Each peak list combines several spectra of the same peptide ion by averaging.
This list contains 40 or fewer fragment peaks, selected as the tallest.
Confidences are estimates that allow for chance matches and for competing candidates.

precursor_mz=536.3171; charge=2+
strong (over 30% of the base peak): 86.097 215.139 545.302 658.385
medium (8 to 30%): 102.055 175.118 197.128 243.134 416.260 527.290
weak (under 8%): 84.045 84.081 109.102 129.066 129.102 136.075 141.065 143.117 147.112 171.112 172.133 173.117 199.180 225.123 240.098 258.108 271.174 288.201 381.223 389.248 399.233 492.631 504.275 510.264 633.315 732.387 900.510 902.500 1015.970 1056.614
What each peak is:
ion	m/z
y1 +R	175.118
y2 +L	288.201
y3 +Q	416.260
y4 +E	545.302
y5 +L	658.385
y2-NH3	271.174
y3-NH3	399.233
y4-H2O	527.290
int(EL-CO)	215.139
int(EL-H2O)	225.123
int(EQ-H2O)	240.098
int(EL)	243.134
int(EQ)	258.108
immonium E-H2O	84.045
immonium K-NH3	84.081
immonium L/I	86.097
immonium E	102.055
Best hit: KRELEQLR, near certain
Modifications: none
Elemental formula: C45H82N16O14
Cleavages seen: 5 of 7
Taxon: Mus musculus

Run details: Sample species: Mus musculus. The fragments were produced by HCD.